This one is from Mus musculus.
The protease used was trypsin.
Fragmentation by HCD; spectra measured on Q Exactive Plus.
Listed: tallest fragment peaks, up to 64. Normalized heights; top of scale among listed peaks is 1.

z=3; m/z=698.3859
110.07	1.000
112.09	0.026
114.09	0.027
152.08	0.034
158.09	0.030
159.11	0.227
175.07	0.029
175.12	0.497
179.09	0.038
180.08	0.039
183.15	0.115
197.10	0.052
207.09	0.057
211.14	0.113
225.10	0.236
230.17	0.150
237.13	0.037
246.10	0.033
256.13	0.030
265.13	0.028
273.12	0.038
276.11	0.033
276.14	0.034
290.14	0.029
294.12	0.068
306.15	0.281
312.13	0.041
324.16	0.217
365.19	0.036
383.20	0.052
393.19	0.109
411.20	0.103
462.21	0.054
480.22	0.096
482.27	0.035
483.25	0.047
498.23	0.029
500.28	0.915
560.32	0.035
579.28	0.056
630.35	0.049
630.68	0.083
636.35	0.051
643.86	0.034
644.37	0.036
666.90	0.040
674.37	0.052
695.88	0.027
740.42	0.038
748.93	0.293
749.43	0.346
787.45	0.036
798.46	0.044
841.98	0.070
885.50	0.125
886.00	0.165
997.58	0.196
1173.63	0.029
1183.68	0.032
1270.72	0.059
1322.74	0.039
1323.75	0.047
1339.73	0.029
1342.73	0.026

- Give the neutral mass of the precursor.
  (m/z − 1.00728) × 3 = 2092.136 Da.

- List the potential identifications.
    SVHSSVPLLNSK(+229.16)DPIDR	0.98

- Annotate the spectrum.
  [(110.07, "imm(H)"), (500.28, "y4"), (175.12, "y1"), (749.43, "y11^2 M+1"), (748.93, "y11^2"), (306.15, "b3-18"), (225.10, "HS internal"), (159.11, "a2"), (324.16, "b3"), (886.00, "y14^2 M+1"), (230.17, "tag ion"), (885.50, "y14^2"), (183.15, "PL-28 internal"), (211.14, "PL internal"), (393.19, "b4-18"), (411.20, "b4"), (480.22, "b5-18"), (841.98, "y13^2"), (294.12, "HSS-18 internal"), (207.09, "HS-18 internal"), (579.28, "b6-18"), (197.10, "HS-28 internal"), (383.20, "a4"), (674.37, "NSK(+229.16)D internal"), (636.35, "y15^3"), (483.25, "y4-17"), (798.46, "y12^2"), (312.13, "HSS internal"), (273.12, "y2-17"), (740.42, "y11-17^2"), (237.13, "VH internal"), (644.37, "y9^2 M+1"), (560.32, "SK(+229.16)D internal"), (482.27, "y4-18"), (643.86, "y9^2"), (158.09, "y1-17"), (175.07, "SS internal"), (1173.63, "y8"), (290.14, "y2"), (498.23, "b5"), (112.09, "imm(R-17)")]